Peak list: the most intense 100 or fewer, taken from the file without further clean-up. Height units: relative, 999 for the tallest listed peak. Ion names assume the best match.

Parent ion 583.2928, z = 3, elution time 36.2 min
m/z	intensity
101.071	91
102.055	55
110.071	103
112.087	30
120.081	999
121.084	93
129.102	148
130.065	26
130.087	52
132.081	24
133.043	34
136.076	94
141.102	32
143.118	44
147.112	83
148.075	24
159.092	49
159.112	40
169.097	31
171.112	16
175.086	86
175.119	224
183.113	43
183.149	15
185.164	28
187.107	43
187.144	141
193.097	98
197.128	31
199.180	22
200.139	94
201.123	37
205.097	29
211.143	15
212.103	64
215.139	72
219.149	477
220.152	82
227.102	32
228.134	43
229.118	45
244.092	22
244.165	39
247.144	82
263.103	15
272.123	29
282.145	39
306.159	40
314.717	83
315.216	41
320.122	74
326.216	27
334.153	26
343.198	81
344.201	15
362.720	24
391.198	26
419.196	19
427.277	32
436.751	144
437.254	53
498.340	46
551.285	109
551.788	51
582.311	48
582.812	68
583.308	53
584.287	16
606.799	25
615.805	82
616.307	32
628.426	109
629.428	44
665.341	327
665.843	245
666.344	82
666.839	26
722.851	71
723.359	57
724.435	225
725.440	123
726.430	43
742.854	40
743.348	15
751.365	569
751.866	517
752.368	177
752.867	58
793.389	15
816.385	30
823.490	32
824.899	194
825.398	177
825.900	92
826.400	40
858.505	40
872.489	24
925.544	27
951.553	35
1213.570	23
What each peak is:
102.055 → imm(E)
112.087 → imm(R-NH3)
120.081 → imm(F)
121.084 → imm(F) 13C
175.119 → y(1)
201.123 → int VE-CO
205.097 → int FG
219.149 → a(2)
220.152 → a(2) 13C
229.118 → int VE
244.092 → int EN
247.144 → b(2)
272.123 → int GDV
314.717 → y(5)^2
315.216 → y(5)^2 13C
320.122 → int FGD
391.198 → a(4)
419.196 → b(4)
427.277 → y(3)-NH3
436.751 → y(7)^2
437.254 → y(7)^2 13C
551.285 → y(9)^2
551.788 → y(9)^2 13C
606.799 → y(10)-H2O^2
615.805 → y(10)^2
616.307 → y(10)^2 13C
628.426 → y(5)
629.428 → y(5) 13C
665.341 → y(11)^2
665.843 → y(11)^2 13C
666.344 → y(11)^2 13C2
666.839 → y(11)^2 13C3
722.851 → y(12)^2
723.359 → y(12)^2 13C
726.430 → y(6)-NH3
742.854 → y(13)-NH3^2
751.365 → y(13)^2
751.866 → y(13)^2 13C
752.368 → y(13)^2 13C2
752.867 → y(13)^2 13C3
816.385 → y(14)-NH3^2
824.899 → y(14)^2
825.398 → y(14)^2 13C
825.900 → y(14)^2 13C2
826.400 → y(14)^2 13C3
872.489 → y(7)
1213.570 → y(10)-NH3
Best match: VFGDVENDEDALLRR, 99%
Modifications: none
Formula: C74H118N22O27
Calculated mass: 1746.8537 Da
Error: +1.7 ppm
Intensity explained: 68%
Protein match: U3 small nucleolar RNA-associated protein 18 homolog (UTP18, Q9Y5J1)
Position in protein: 95-109
Species: Homo sapiens
Measured neutral mass: 1746.857 Da

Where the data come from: Species: Homo sapiens. Recorded for this sample: run type: fraction series; strain: MHCC97H; material: cells; health: hepatocellular carcinoma; method: Q Exactive, data-dependent LC-MS/MS. Fragmentation was carried out by HCD.